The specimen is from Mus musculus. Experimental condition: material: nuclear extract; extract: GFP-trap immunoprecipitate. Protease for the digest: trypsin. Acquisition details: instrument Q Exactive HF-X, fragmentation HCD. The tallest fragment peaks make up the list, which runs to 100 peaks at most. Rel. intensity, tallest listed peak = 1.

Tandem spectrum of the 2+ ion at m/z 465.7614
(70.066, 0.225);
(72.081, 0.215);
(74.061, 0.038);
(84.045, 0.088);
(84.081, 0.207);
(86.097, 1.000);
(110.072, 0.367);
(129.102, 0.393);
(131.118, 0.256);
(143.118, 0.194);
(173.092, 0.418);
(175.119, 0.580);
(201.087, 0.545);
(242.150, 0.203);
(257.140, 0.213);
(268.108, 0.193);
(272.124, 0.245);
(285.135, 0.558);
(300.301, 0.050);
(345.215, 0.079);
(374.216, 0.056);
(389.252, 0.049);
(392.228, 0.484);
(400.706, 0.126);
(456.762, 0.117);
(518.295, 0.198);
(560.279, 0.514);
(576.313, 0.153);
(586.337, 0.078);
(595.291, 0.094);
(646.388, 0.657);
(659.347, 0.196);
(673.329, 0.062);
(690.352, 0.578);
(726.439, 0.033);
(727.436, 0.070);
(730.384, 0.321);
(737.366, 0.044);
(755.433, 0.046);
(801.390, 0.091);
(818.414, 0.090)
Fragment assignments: y1 175.12, y3 389.25, y4 518.30, y5 646.39, y6^2 392.23, b2 285.14, a2 257.14, precursor-H2O^2 456.76, imm. T 74.06, imm. E-H2O 84.05, imm. K-NH3 84.08, imm. L/I 86.10, imm. H 110.07
Peptide: FHKETLR (confident)
Modifications: none
Molecular formula: C42H67N13O11
Theoretical neutral mass: 929.5083 Da
Precursor error: -0.1 ppm
Intensity explained: 45%
Source protein: A-kinase anchor protein 8 (Akap8, Q9DBR0)
Observed mass: 929.508 Da
Stretches of unproven order: T5-L6